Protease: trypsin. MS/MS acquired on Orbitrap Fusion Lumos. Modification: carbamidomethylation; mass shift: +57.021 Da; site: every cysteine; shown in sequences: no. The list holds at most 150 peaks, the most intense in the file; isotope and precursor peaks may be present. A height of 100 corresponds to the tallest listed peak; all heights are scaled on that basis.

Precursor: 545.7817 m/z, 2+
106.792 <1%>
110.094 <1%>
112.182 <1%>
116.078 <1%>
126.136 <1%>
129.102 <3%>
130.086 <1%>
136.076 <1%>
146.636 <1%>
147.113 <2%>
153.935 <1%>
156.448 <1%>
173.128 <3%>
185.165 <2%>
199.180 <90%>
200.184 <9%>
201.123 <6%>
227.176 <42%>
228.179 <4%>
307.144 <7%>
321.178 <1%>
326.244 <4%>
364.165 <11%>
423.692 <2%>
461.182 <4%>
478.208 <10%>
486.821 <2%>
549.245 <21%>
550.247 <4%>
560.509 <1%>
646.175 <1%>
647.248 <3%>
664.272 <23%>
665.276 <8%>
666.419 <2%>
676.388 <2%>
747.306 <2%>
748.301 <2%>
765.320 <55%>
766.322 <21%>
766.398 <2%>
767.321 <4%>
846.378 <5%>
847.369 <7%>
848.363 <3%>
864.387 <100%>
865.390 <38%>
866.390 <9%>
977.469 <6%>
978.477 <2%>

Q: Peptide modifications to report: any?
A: None.

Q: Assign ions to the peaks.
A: y(1) at 147.113; y(2) at 307.144; y(3) at 364.165; y(4) at 478.208; y(5) at 549.245; y(6) at 664.272; y(7) at 765.320; y(8) at 864.387; y(9) at 977.469; b(2) at 227.176; b(3) at 326.244; y(1)-H2O at 129.102; y(1)-NH3 at 130.086; y(4)-NH3 at 461.182; y(6)-NH3 at 647.248; y(7)-H2O at 747.306; y(8)-H2O at 846.378; y(8)-NH3 at 847.369; y(8)-H2O²⁺ at 423.692; a(2) at 199.180; int VT-CO at 173.128; int VT at 201.123; a(2) M+1 at 200.184; b(2) M+1 at 228.179; y(5) M+1 at 550.247; y(6) M+1 at 665.276; y(7) M+1 at 766.322; y(7) M+2 at 767.321; y(8) M+1 at 865.390; y(8) M+2 at 866.390; y(9) M+1 at 978.477

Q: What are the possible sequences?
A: LIVTDANGCK
Certainty: 99%

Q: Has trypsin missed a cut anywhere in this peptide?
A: Count: 0.

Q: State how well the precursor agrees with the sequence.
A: The m/z should be 545.7817 in theory, so the error is 0.0 ppm.